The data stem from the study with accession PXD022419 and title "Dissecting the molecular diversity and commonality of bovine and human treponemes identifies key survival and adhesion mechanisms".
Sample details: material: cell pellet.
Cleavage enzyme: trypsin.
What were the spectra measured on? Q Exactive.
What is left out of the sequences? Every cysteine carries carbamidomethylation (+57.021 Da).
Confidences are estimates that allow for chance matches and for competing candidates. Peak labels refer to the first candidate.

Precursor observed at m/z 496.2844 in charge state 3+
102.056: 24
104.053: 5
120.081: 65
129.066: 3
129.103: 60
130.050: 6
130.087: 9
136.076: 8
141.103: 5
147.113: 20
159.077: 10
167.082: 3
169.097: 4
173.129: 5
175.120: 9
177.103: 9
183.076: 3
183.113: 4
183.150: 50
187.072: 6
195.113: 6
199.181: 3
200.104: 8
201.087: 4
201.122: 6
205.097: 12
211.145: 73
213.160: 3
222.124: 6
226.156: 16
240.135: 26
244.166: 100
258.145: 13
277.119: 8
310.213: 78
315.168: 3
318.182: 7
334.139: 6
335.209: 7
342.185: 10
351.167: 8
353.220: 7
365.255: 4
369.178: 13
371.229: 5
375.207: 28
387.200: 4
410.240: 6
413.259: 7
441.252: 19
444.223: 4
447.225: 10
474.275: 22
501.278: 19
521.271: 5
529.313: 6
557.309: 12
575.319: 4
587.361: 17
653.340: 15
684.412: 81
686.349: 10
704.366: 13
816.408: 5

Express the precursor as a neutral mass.
Using (m/z − 1.00728) × 3, the mass is 1485.831 Da.

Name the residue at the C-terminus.
Lysine (K).

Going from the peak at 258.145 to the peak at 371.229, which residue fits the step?
The distance between the peaks is 113.084, which fits the residue mass of leucine or isoleucine (L/I), 113.084.

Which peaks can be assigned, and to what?
m/z 147.113: y1 +K
m/z 244.166: y2 +P
m/z 375.207: y3 +M
m/z 474.275: y4 +V
m/z 587.361: y5 +L
m/z 684.412: y6 +P
m/z 258.145: b2 +EK
m/z 371.229: b3 +L
m/z 575.319: b5 +GF
m/z 704.366: b6 +E
m/z 129.103: y1-H2O
m/z 130.087: y1-NH3
m/z 226.156: y2-H2O
m/z 240.135: b2-H2O
m/z 353.220: b3-H2O
m/z 410.240: b4-H2O
m/z 557.309: b5-H2O
m/z 686.349: b6-H2O
m/z 102.056: a1
m/z 177.103: internal GF-CO
m/z 183.150: internal PL-CO
m/z 205.097: internal GF
m/z 211.145: internal PL
m/z 213.160: internal LV
m/z 277.119: internal FE
m/z 310.213: internal VPL
m/z 318.182: internal LGF
m/z 334.139: internal GFE
m/z 441.252: internal PLVM
m/z 447.225: internal LGFE
m/z 104.053: imm. M
m/z 120.081: imm. F

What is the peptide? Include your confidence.
EKLGFEVPLVMPK
Estimated confidence: 99%

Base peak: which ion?
The peak at m/z 244.166 is y2: the last 2 residues (PK), charge 1+.